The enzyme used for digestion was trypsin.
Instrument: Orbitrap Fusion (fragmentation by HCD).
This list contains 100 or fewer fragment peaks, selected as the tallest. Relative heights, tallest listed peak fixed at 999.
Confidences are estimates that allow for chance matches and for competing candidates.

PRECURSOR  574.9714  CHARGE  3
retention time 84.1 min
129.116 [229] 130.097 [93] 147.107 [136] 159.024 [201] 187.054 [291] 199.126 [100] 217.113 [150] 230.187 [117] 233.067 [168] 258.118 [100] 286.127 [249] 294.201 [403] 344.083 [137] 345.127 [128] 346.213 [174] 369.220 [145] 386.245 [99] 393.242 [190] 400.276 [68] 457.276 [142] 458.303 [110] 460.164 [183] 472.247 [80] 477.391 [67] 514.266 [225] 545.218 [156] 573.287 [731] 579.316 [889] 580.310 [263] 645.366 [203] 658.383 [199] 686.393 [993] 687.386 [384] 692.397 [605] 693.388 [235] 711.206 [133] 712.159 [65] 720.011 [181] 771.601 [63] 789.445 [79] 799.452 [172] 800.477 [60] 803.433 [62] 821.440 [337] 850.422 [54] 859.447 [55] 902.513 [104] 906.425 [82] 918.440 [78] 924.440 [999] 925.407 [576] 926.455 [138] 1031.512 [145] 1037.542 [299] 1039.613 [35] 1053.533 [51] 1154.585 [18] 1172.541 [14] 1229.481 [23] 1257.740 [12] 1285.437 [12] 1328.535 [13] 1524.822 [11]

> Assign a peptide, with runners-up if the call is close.
TKDDIIICEIGEVFK
Conf.: almost certain, 99%

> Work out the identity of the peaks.
147.107	y1
393.242	y3
472.247	internal KDDI
573.287	b5
579.316	y5
580.310	y5 M+1
658.383	a6
686.393	b6
687.386	b6 M+1
692.397	y6
799.452	b7
803.433	y7-H2O
821.440	y7
906.425	y8-H2O
924.440	y8
1031.512	b9
1037.542	y9

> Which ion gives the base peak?
The annotation at m/z 924.440 is y8, which stands for the last 8 residues (CEIGEVFK), charge 1+.

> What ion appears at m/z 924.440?
The peak at m/z 924.440 is the ion y8, which here means the last 8 residues (CEIGEVFK), charge 1+.